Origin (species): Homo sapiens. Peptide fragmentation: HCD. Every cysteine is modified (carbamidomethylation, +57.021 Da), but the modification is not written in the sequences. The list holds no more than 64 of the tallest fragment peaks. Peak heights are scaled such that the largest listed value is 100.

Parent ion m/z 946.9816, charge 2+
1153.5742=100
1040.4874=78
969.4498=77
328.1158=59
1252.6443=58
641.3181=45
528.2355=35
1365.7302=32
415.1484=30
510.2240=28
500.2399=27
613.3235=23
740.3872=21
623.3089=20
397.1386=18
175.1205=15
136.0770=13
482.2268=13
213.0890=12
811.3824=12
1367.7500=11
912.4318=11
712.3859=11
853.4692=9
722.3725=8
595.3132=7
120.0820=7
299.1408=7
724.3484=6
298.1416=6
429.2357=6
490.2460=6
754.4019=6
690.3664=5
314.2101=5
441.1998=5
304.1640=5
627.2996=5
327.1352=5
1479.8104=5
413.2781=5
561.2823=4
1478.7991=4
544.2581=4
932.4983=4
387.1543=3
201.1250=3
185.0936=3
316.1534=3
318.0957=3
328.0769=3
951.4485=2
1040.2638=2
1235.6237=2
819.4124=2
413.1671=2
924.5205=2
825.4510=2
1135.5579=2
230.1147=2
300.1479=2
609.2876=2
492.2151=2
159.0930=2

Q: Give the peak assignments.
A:
y(1): 175.1205
y(2): 304.1640
y(3): 490.2460
y(4): 561.2823
y(5): 724.3484
y(6): 811.3824
y(7): 912.4318
y(8): 969.4498
y(9): 1040.4874
y(10): 1153.5742
y(11): 1252.6443
y(12): 1365.7302
y(13): 1478.7991
b(2): 213.0890
b(3): 328.1158
b(4): 415.1484
b(5): 528.2355
b(6): 641.3181
b(7): 740.3872
b(8): 853.4692
b(9): 924.5205
y(4)-NH3: 544.2581
y(8)-H2O: 951.4485
y(10)-H2O: 1135.5579
y(11)-NH3: 1235.6237
b(4)-H2O: 397.1386
b(5)-H2O: 510.2240
b(6)-H2O: 623.3089
b(7)-H2O: 722.3725
a(2): 185.0936
a(4): 387.1543
a(5): 500.2399
a(6): 613.3235
int(SL): 201.1250
int(AGT): 230.1147
int(DSL-H2O): 298.1416
int(SLL): 314.2101
int(DSL): 316.1534
int(DDS): 318.0957
int(SLLV): 413.2781
int(DSLL): 429.2357
imm. Y: 136.0770
imm. W: 159.0930
y(13) iso1: 1479.8104

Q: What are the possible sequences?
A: PDDSLLVLAGTSYAWER, firm

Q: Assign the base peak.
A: m/z 1153.5742: y(10), the last 10 residues (LAGTSYAWER), charge 1+.

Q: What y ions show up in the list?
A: y1, y2, y3, y4, y5, y6, y7, y8, y9, y10, y11, y12 and y13.

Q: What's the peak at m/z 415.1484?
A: m/z 415.1484 corresponds to b(4), i.e. the first 4 residues (PDDS), charge 1+.